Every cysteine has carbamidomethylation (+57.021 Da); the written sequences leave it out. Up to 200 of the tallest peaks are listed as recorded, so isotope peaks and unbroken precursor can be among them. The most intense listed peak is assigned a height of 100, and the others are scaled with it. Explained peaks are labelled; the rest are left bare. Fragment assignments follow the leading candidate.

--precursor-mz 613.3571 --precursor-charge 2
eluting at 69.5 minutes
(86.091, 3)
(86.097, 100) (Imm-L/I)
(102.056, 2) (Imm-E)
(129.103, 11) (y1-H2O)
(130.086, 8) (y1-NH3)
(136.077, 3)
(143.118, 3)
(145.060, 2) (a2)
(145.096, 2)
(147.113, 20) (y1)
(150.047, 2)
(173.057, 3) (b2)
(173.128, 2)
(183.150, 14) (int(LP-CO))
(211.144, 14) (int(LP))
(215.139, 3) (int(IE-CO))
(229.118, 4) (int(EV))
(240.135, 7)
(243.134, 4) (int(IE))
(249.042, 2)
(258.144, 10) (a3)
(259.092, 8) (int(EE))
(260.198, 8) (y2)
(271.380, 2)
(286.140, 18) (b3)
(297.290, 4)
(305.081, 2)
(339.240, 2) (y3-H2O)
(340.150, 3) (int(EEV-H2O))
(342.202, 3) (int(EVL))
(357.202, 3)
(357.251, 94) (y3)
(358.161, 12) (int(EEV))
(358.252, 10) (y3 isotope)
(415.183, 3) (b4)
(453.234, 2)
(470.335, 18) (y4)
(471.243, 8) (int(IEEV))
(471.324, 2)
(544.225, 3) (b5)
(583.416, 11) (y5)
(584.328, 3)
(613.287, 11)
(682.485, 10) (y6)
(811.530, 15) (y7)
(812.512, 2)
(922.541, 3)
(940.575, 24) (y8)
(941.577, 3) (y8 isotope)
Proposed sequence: DGIEEVLLPLK (prob. 0.99)
PTMs: none
Elemental formula: C56H96N12O18
Calculated mass: 1224.6966 Da
Precursor error: +2.5 ppm
Share of listed intensity explained: 89%
Bond coverage: 9 of 10
Protein: Proteasome subunit beta type-6 (SMACR_04232, A0A8S8ZPC5)
Location: 253-263
Organism: Sordaria macrospora
Precursor neutral mass: 1224.700 Da
Residues the ladder does not order: D1-G2

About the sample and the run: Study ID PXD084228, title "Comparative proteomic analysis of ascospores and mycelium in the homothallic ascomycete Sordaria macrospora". The sample under study is from Sordaria macrospora. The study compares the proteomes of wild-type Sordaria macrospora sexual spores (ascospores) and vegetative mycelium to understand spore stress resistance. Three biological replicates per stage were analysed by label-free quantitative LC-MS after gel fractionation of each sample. Experimental condition: genotype: wild type; medium: SWG medium. The peptides result from digestion with trypsin. Acquisition: HCD on Q Exactive HF.